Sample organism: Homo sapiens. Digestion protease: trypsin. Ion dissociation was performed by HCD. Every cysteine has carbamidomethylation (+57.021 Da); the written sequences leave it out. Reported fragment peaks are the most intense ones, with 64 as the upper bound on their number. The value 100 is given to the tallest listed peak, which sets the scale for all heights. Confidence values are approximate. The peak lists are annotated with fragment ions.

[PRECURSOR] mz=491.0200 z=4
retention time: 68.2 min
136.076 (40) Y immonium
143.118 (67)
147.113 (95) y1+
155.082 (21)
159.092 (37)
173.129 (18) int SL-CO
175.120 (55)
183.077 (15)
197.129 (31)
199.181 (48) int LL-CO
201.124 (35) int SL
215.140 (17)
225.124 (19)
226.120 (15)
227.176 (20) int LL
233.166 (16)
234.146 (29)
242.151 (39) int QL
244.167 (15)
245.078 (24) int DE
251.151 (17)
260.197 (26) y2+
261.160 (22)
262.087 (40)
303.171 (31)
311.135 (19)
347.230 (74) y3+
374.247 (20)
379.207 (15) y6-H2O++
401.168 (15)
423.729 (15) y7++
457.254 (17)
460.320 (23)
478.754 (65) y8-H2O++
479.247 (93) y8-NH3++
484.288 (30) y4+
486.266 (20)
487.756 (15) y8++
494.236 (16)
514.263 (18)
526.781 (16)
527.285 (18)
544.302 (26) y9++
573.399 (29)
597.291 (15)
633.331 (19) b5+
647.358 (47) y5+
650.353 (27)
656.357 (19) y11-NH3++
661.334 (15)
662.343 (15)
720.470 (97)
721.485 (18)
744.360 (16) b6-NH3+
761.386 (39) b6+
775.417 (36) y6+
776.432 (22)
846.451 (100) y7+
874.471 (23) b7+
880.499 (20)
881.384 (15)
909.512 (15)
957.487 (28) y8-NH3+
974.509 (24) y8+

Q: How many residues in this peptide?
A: 16 residues in total.

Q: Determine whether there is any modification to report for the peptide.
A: No, there is none to report.

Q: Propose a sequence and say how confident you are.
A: IKDEFQLLQAQYHSLK [firm]

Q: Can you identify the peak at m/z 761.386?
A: The ion at m/z 761.386 is b6+, corresponding to the first 6 residues (IKDEFQ), charge 1+.

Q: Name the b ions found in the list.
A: b5, b6 and b7.